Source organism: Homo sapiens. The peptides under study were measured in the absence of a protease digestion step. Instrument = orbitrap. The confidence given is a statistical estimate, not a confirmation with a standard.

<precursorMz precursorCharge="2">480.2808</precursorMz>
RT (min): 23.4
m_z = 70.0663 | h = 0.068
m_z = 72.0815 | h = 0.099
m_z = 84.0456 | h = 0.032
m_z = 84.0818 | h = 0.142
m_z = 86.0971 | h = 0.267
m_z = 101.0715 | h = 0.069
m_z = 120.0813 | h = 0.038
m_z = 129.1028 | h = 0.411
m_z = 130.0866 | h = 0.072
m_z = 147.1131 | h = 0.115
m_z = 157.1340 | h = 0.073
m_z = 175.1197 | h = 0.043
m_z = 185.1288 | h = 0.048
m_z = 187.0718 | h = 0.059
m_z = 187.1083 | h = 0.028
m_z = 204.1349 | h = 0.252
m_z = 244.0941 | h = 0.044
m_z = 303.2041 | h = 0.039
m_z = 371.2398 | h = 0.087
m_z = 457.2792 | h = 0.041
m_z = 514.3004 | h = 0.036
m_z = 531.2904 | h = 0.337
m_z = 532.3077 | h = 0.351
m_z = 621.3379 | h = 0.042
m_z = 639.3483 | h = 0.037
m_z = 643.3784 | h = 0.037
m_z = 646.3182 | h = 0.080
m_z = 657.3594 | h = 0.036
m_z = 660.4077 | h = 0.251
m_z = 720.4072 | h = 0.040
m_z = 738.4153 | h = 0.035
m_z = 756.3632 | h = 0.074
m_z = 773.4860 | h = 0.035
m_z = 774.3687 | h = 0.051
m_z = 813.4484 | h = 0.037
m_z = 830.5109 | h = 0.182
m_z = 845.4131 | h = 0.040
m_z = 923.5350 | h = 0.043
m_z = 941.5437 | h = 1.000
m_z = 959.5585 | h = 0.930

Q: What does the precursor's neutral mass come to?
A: The neutral mass is 958.547 Da, from (m/z − 1.00728) × 2.

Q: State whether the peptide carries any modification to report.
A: The answer is no.

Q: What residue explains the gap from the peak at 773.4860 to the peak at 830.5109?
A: Difference 57.0249, in line with glycine (G) (residue mass 57.0215).

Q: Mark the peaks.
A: 147.1131 = y1 +K | 204.1349 = y2 +G | 303.2041 = y3 +V | 532.3077 = y6 +GAT | 660.4077 = y7 +K | 773.4860 = y8 +I | 830.5109 = y9 +G | 187.0718 = b2 +EG | 657.3594 = b7 | 813.4484 = b9 +VG | 129.1028 = y1-H2O | 130.0866 = y1-NH3 | 187.1083 = y2-NH3 | 457.2792 = y5-H2O | 514.3004 = y6-H2O | 643.3784 = y7-NH3 | 639.3483 = b7-H2O | 738.4153 = b8-H2O | 959.5585 = p | 72.0815 = immonium V | 84.0456 = immonium E-H2O | 84.0818 = immonium K-NH3 | 86.0971 = immonium L/I

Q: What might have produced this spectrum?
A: EGIKGATVGK 0.99